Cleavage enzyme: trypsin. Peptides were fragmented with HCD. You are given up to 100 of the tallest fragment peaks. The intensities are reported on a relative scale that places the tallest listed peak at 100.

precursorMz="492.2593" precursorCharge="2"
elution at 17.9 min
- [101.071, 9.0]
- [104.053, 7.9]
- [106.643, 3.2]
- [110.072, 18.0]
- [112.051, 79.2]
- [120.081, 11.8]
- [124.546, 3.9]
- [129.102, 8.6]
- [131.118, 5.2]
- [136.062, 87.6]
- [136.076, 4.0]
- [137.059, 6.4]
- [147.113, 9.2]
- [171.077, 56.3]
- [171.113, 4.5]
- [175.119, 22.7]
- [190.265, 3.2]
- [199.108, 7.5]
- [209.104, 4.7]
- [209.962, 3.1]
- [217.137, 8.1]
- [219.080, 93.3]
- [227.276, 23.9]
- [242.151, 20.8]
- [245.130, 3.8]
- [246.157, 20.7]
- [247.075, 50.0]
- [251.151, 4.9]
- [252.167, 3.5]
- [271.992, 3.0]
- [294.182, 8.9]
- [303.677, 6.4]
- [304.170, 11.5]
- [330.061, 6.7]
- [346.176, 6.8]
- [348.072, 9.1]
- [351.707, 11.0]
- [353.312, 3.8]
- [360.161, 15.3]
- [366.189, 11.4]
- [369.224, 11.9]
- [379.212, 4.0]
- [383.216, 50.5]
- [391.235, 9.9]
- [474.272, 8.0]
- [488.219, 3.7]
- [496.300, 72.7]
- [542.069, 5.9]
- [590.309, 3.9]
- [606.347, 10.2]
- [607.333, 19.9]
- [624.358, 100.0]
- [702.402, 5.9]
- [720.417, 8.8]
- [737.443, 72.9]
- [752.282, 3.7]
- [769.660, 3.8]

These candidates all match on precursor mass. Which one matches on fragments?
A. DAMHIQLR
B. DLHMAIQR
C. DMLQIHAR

It is C, DMLQIHAR. Ion matches (b and y): 1 for A, 1 for B and 10 for C.

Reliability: 0.99
Fragment annotation:
101.071: imm. Q
104.053: imm. M
110.072: imm. H
175.119: y1
209.104: internal HA
217.137: internal ML-CO
219.080: a2
242.151: internal LQ
245.130: internal ML
246.157: y2
247.075: b2
251.151: internal IH
304.170: y5-NH3(2+)
360.161: b3
366.189: y3-NH3
369.224: y6(2+)
379.212: internal QIH
383.216: y3
488.219: b4
496.300: y4
607.333: y5-NH3
624.358: y5
720.417: y6-NH3
737.443: y6